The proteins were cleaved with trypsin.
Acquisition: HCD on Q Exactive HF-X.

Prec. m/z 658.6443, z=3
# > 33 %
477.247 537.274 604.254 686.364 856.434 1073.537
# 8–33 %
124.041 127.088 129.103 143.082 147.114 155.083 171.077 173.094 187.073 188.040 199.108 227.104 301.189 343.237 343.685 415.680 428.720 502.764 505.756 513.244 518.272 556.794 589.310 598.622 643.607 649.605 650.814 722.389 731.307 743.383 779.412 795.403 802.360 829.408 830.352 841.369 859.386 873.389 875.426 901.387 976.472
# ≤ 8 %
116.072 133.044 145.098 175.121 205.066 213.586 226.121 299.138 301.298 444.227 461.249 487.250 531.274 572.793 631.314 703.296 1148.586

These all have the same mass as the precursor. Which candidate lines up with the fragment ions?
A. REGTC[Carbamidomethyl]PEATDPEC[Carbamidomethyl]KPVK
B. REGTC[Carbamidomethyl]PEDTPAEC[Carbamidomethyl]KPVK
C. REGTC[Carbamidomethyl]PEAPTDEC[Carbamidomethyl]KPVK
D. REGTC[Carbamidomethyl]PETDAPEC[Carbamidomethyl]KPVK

C fits best. Ion matches (b and y): 10 for A, 7 for B, 12 for C and 7 for D.

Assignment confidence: 99%
Interpreted peaks: 129.103 is y1-H2O, 133.044 is imm(C(cam)), 147.114 is y1, 343.237 is y3, 415.680 is b7++, 444.227 is b4, 537.274 is y9++, 572.793 is y10++, 604.254 is b5, 731.307 is int PTDEC[Carbamidomethyl]K, 743.383 is y6-NH3, 802.360 is a7, 830.352 is b7, 873.389 is a8, 875.426 is y7, 901.387 is b8, 976.472 is y8, 1073.537 is y9